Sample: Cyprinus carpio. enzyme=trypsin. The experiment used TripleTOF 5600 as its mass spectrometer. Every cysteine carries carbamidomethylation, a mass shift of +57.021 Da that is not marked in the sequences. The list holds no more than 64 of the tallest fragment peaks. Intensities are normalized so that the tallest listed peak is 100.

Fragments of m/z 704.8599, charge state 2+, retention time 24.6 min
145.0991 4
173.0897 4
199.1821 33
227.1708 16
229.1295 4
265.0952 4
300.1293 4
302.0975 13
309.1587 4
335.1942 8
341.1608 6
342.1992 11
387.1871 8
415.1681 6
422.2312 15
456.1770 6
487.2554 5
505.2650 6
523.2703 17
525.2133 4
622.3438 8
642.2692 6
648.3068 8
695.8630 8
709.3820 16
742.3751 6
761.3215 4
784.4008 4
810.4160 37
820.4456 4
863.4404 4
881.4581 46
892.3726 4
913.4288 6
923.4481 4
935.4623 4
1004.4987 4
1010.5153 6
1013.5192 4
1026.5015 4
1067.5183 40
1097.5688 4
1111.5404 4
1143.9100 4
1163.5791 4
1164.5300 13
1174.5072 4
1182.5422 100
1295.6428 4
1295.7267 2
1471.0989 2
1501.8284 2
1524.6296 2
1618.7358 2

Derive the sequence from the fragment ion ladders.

The neutral mass is 1407.705 Da for the 2+ precursor at m/z 704.8599.

y ladder, read from the C-terminal end, beginning with water plus a proton (19.018):
y ion 335.1942: +316.1764 = residues not identified by this step
y ion 422.2312: +87.0370 = S
y ion 523.2703: +101.0391 = T
y ion 622.3438: +99.0735 = V
y ion 709.3820: +87.0382 = S
y ion 810.4160: +101.0340 = T
y ion 881.4581: +71.0421 = A
y ion 1010.5153: +129.0572 = E
y ion 1067.5183: +57.0030 = G
y ion 1182.5422: +115.0239 = D
y ion 1295.6428: +113.1006 = L/I
Difference between MH+ and the last y ion: 113.07 = L/I

Result: LLDGEATSVTS[316.1764], incomplete where a mass is shown. Read L as L or I.

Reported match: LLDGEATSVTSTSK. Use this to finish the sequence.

TSK accounts for the 316.1764 gap (calc. 316.175).
The peptide's calculated mass is 1407.709 Da.

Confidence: 0.99
Annotation: {"1182.5422": "y12", "881.4581": "y9", "1067.5183": "y11", "810.4160": "y8", "199.1821": "a2", "523.2703": "y5", "709.3820": "y7", "422.2312": "y4", "302.0975": "DGE internal", "1164.5300": "y12-H2O", "342.1992": "b3", "335.1942": "y3", "622.3438": "y6", "695.8630": "parent-H2O^2", "505.2650": "y5-H2O", "1010.5153": "y10", "863.4404": "y9-H2O", "1295.6428": "y13"}